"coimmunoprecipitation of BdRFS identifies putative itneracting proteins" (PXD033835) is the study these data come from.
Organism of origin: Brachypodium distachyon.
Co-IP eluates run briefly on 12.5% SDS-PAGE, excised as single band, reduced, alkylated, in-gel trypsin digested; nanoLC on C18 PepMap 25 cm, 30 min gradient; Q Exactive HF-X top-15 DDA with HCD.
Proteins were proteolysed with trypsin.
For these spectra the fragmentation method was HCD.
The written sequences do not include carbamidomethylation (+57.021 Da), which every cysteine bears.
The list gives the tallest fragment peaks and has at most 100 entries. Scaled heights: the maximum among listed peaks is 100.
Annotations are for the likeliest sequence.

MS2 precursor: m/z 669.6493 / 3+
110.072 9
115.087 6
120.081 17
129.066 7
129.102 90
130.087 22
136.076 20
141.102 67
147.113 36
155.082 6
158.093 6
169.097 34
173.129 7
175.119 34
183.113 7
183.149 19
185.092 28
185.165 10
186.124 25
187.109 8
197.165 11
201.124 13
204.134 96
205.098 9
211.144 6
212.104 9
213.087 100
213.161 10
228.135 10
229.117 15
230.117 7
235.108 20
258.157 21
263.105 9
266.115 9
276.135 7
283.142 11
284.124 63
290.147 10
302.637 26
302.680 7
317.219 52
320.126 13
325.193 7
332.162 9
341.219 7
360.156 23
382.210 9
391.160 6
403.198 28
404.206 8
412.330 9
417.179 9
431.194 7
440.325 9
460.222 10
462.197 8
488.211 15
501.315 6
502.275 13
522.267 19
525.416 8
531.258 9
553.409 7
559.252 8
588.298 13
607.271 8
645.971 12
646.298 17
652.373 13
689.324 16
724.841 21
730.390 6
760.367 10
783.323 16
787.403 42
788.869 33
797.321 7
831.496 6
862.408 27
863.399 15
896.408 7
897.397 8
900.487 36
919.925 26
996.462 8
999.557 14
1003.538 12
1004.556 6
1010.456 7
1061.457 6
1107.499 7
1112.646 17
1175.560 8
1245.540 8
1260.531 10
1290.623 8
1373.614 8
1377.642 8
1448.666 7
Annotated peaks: 147.113 is y1, 204.134 is y2, 317.219 is y3, 831.496 is y7, 1003.538 is y9, 502.275 is y9^2+, 588.298 is y11^2+, 1290.623 is y12, 1377.642 is y13, 689.324 is y13^2+, 1448.666 is y14, 724.841 is y14^2+, 760.367 is y15^2+, 788.869 is y16^2+, 862.408 is y17^2+, 919.925 is y18^2+, 645.971 is y19^3+, 169.097 is b2, 284.124 is b3, 431.194 is b4, 488.211 is b5, 559.252 is b6, 129.102 is y1-18, 130.087 is y1-17, 186.124 is y2-18, 187.109 is y2-17, 266.115 is b3-18, 141.102 is a2, 403.198 is a4, 460.222 is a5, 531.258 is a6, 276.135 is FGA internal, 320.126 is DFG internal, 360.156 is PDF internal, 391.160 is DFGA internal, 417.179 is PDFG internal, 120.081 is F immonium
Proposed peptide: APDFGAASDGDGDRNMIIGK
Match confidence: 99%
Mods: none | Formula: C83H131N25O31S | Precursor mass error: +4.8 ppm | From protein: phosphoglucomutase (alpha-D-glucose-1,6-bisphosphate-dependent) (LOC100838190, A0A0Q3JDL9) | Species: Brachypodium distachyon | Order not shown by the fragments: G10-D11, G12-D13, R14-I17